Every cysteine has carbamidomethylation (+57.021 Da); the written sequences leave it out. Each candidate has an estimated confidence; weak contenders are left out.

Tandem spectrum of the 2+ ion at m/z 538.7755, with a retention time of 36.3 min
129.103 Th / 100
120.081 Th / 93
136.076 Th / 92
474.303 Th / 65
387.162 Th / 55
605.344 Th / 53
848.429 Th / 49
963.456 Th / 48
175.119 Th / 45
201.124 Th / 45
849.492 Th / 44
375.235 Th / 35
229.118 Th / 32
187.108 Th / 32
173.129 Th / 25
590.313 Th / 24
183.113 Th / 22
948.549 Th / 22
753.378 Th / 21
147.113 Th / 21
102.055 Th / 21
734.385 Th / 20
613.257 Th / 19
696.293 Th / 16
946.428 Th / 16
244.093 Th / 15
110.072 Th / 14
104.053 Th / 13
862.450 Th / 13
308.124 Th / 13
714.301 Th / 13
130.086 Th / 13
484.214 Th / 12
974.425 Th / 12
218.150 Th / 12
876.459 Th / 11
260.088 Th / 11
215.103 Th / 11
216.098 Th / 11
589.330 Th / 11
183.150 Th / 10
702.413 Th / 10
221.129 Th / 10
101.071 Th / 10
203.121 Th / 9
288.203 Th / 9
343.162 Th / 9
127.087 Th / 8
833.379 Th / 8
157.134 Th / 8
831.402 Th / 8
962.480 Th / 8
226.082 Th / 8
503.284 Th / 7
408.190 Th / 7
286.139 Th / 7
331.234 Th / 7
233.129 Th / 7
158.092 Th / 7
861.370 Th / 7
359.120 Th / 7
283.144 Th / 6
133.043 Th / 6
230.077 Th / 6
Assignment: LDNEMVSLR
Confidence: secure
Modified residues: none
Chemical formula: C44H77N13O16S
Calculated mass: 1075.5332 Da
Precursor mass error: +3.0 ppm
Precursor neutral mass: 1075.536 Da
Peak annotations:
175.12: y1 +R
288.20: y2 +L
375.24: y3 +S
474.30: y4 +V
605.34: y5 +M
734.39: y6 +E
848.43: y7 +N
963.46: y8 +D
229.12: b2 +LD
343.16: b3 +N
158.09: y1-NH3
831.40: y7-NH3
946.43: y8-NH3
201.12: a2
359.12: int. DNE
102.06: E immonium
104.05: M immonium

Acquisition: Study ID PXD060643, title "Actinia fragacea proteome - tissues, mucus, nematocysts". The origin of the sample is Actinia fragacea. The protease used was trypsin. Fragment spectra were generated by HCD and measured on Q Exactive HF.